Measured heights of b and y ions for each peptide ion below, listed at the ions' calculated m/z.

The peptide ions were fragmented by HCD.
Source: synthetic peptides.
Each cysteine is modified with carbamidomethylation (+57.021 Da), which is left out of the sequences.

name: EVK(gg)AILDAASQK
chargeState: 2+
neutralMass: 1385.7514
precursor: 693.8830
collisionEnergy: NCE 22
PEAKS
mz[147.113] = 140 = y1
mz[229.118] = 170 = b2
mz[362.203] = 130 = y3
mz[471.256] = 330 = b3
mz[504.278] = 190 = y5
mz[579.828] = 999 = y10²⁺
mz[619.305] = 260 = y6
mz[629.362] = 60 = y11²⁺
mz[655.377] = 130 = b5
mz[732.389] = 480 = y7
mz[768.461] = 100 = b6
mz[845.473] = 400 = y8
mz[883.488] = 70 = b7
mz[916.510] = 729 = y9
mz[1025.563] = 90 = b9
$$$$

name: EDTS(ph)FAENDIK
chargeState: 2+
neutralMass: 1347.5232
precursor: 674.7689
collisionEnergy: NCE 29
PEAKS
mz[147.113] = 330 = y1
mz[245.077] = 200 = b2
mz[260.197] = 440 = y2
mz[375.224] = 70 = y3
mz[489.267] = 260 = y4
mz[618.309] = 450 = y5
mz[689.346] = 999 = y6
mz[836.415] = 260 = y7
mz[1003.413] = 90 = y8
$$$$

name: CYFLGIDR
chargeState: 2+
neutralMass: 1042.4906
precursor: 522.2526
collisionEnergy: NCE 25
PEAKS
mz[175.119] = 50 = y1
mz[290.146] = 60 = y2
mz[324.101] = 430 = b2
mz[360.706] = 20 = y6²⁺
mz[403.230] = 40 = y3
mz[442.237] = 10 = y7²⁺
mz[460.251] = 629 = y4
mz[471.170] = 420 = b3
mz[573.336] = 509 = y5
mz[584.254] = 60 = b4
mz[641.275] = 20 = b5
mz[720.404] = 999 = y6
mz[883.467] = 80 = y7
$$$$

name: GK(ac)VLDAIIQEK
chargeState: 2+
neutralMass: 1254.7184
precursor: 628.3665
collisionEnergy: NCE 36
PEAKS
mz[147.113] = 30 = y1
mz[228.134] = 999 = b2
mz[276.155] = 80 = y2
mz[327.203] = 230 = b3
mz[404.214] = 160 = y3
mz[440.287] = 10 = b4
mz[517.298] = 250 = y4
mz[555.314] = 20 = b5
mz[626.351] = 10 = b6
mz[630.382] = 70 = y5
mz[701.419] = 120 = y6
mz[816.446] = 170 = y7
mz[929.530] = 270 = y8
mz[1028.599] = 170 = y9
$$$$

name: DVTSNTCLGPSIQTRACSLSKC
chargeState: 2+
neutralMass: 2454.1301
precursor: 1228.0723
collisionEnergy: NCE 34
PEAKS
mz[179.048] = 110 = y1
mz[215.103] = 200 = b2
mz[307.143] = 250 = y2
mz[316.150] = 140 = b3
mz[394.175] = 210 = y3
mz[403.182] = 40 = b4
mz[507.260] = 70 = y4
mz[594.292] = 70 = y5
mz[618.273] = 160 = b6
mz[782.882] = 80 = y14²⁺
mz[825.359] = 80 = y7
mz[839.424] = 60 = y15²⁺
mz[919.440] = 70 = y16²⁺
mz[969.963] = 110 = y17²⁺
mz[981.460] = 50 = y8
mz[1026.985] = 80 = y18²⁺
mz[1070.501] = 80 = y19²⁺
mz[1082.508] = 150 = y9
mz[1121.025] = 120 = y20²⁺
mz[1170.559] = 50 = y21²⁺
mz[1210.567] = 280 = y10
mz[1323.651] = 90 = y11
mz[1410.683] = 60 = y12
mz[1507.736] = 539 = y13
mz[1564.757] = 999 = y14
mz[1677.841] = 260 = y15
mz[1837.872] = 130 = y16
mz[1938.919] = 70 = y17
$$$$

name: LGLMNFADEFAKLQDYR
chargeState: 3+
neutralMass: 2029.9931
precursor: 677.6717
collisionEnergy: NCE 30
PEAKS
mz[171.113] = 290 = b2
mz[175.119] = 200 = y1
mz[284.197] = 649 = b3
mz[338.182] = 999 = y2
mz[453.209] = 390 = y3
mz[581.268] = 669 = y4
mz[642.815] = 90 = y10²⁺
mz[694.352] = 879 = y5
mz[751.867] = 150 = y12²⁺
mz[808.889] = 629 = y13²⁺
mz[822.447] = 80 = y6
mz[874.409] = 470 = y14²⁺
mz[930.951] = 70 = y15²⁺
mz[959.462] = 270 = y16²⁺
mz[1284.622] = 50 = y10
$$$$

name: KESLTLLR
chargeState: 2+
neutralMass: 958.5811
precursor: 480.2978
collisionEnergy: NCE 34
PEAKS
mz[175.119] = 423 = y1
mz[258.145] = 94 = b2
mz[288.203] = 71 = y2
mz[345.177] = 24 = b3
mz[401.287] = 82 = y3
mz[458.261] = 12 = b4
mz[502.335] = 235 = y4
mz[615.419] = 141 = y5
mz[672.393] = 24 = b6
mz[702.451] = 999 = y6
mz[831.493] = 799 = y7
$$$$

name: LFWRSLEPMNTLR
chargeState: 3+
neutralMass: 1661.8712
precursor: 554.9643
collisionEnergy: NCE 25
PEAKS
mz[175.119] = 20 = y1
mz[261.160] = 160 = b2
mz[288.203] = 20 = y2
mz[366.197] = 869 = y6²⁺
mz[389.251] = 40 = y3
mz[402.232] = 30 = b6²⁺
mz[466.753] = 150 = b7²⁺
mz[503.294] = 250 = y4
mz[515.279] = 90 = b8²⁺
mz[580.800] = 10 = b9²⁺
mz[603.340] = 20 = b4
mz[608.827] = 50 = y10²⁺
mz[634.334] = 120 = y5
mz[690.372] = 30 = b5
mz[701.867] = 999 = y11²⁺
mz[731.387] = 649 = y6
mz[775.401] = 330 = y12²⁺
mz[803.456] = 100 = b6
mz[860.429] = 50 = y7
mz[932.499] = 410 = b7
$$$$

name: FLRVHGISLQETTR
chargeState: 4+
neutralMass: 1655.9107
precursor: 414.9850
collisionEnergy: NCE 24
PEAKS
mz[175.119] = 110 = y1
mz[189.111] = 20 = y3²⁺
mz[276.167] = 180 = y2
mz[304.180] = 50 = b8³⁺
mz[327.198] = 420 = b5²⁺
mz[355.708] = 140 = b6²⁺
mz[374.203] = 20 = y6²⁺
mz[377.214] = 470 = y3
mz[381.204] = 50 = y10³⁺
mz[412.250] = 220 = b7²⁺
mz[417.719] = 50 = y7²⁺
mz[455.767] = 999 = b8²⁺
mz[466.260] = 210 = y12³⁺
mz[474.261] = 999 = y8²⁺
mz[494.940] = 10 = b13³⁺
mz[502.772] = 130 = y9²⁺
mz[503.955] = 250 = y13³⁺
mz[506.257] = 639 = y4
mz[512.309] = 210 = b9²⁺
mz[571.302] = 70 = y10²⁺
mz[576.338] = 160 = b10²⁺
mz[620.836] = 20 = y11²⁺
mz[634.315] = 60 = y5
mz[640.859] = 40 = b11²⁺
mz[653.388] = 330 = b5
mz[710.410] = 50 = b6
mz[747.400] = 90 = y6
mz[823.494] = 40 = b7
mz[834.432] = 80 = y7
mz[910.526] = 30 = b8
mz[947.516] = 40 = y8
mz[1023.610] = 10 = b9
$$$$

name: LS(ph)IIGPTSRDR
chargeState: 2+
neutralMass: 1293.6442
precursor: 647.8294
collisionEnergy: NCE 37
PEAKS
mz[175.119] = 999 = y1
mz[290.146] = 80 = y2
mz[366.193] = 230 = y6²⁺
mz[394.704] = 440 = y7²⁺
mz[451.246] = 290 = y8²⁺
mz[507.788] = 140 = y9²⁺
mz[533.279] = 40 = y4
mz[731.379] = 170 = y6
mz[788.401] = 500 = y7
mz[901.485] = 190 = y8
$$$$